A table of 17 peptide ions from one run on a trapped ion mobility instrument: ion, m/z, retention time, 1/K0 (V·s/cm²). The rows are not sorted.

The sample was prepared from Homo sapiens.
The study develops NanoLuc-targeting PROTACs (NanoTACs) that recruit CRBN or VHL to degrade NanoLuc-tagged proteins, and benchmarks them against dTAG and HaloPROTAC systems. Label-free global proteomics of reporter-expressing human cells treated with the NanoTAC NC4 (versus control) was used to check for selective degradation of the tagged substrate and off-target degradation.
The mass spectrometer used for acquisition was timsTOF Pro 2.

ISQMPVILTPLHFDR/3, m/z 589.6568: 95.4 min, 1/K0 0.887
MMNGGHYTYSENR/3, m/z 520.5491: 38.3 min, 1/K0 0.773
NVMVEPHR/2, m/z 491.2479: 32.8 min, 1/K0 0.796
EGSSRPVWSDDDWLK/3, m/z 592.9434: 80.7 min, 1/K0 0.794
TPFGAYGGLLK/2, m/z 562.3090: 82.4 min, 1/K0 0.888
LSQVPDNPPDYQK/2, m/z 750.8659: 51.1 min, 1/K0 0.963
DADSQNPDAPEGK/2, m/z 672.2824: 13.7 min, 1/K0 0.898
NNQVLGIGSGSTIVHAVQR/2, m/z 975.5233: 72.9 min, 1/K0 1.246
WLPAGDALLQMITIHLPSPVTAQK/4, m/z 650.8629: 115.2 min, 1/K0 0.882
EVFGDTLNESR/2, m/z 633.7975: 57.3 min, 1/K0 0.907
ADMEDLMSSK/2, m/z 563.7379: 59.9 min, 1/K0 0.869
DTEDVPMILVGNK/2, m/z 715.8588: 86.7 min, 1/K0 0.938
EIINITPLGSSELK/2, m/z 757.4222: 89.8 min, 1/K0 1.013
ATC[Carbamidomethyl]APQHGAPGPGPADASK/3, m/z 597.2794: 33.5 min, 1/K0 0.798
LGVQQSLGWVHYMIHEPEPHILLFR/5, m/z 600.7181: 107.5 min, 1/K0 0.893
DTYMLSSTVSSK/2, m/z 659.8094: 58.9 min, 1/K0 0.959
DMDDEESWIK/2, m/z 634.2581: 73.4 min, 1/K0 0.913